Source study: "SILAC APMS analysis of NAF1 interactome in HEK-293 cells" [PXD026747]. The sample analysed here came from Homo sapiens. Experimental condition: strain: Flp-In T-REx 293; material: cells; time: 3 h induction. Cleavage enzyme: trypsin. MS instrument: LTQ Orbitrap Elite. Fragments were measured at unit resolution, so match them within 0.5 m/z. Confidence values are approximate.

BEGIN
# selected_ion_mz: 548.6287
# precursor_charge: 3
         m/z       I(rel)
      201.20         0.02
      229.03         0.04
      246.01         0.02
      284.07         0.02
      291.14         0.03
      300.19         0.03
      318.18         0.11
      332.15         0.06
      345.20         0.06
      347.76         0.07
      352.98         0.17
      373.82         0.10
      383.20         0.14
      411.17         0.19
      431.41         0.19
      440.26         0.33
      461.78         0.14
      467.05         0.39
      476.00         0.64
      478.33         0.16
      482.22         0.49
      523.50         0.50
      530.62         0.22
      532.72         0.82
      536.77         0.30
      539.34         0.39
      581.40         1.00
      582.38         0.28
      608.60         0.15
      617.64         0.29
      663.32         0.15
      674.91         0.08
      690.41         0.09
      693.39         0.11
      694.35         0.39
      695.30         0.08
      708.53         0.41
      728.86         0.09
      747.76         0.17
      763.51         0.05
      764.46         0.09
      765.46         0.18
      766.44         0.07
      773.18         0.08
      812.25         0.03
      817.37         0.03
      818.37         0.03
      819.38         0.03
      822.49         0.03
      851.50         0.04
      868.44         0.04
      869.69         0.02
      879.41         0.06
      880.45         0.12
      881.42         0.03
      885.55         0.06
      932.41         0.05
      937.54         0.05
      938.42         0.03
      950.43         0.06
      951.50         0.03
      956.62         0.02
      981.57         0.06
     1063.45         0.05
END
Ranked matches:
  GLGHQVATDALVAMEK[Label:2H(4)] [99%]
Calculated mass: 1642.8650 Da
Intensity explained: 62%
Backbone bonds with an ion: 8 of 15
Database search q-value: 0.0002
Fragment ions:
ion	m/z
y5	581.40
b11++	532.72
b10++	476.00
y4	482.22
y6	694.35
b9++	440.26
b13++	617.64
y5 M+1	582.38
y3	411.17
b9-H2O++	431.41
y7	765.46
b15++	747.76
b7	663.32
b8++ or y7++	383.20
y8	880.45
b8-H2O++	373.82
y14-NH3++ or y14-H2O++	728.86
b8	764.46
y6 M+1	695.30
y6++	347.76
y7 M+1	766.44
b10	950.43
b9	879.41
b7++	332.15
y9	981.57
b10-H2O	932.41
b11	1063.45
b10 M+1	951.50
y8 M+1	881.42
y5++	291.14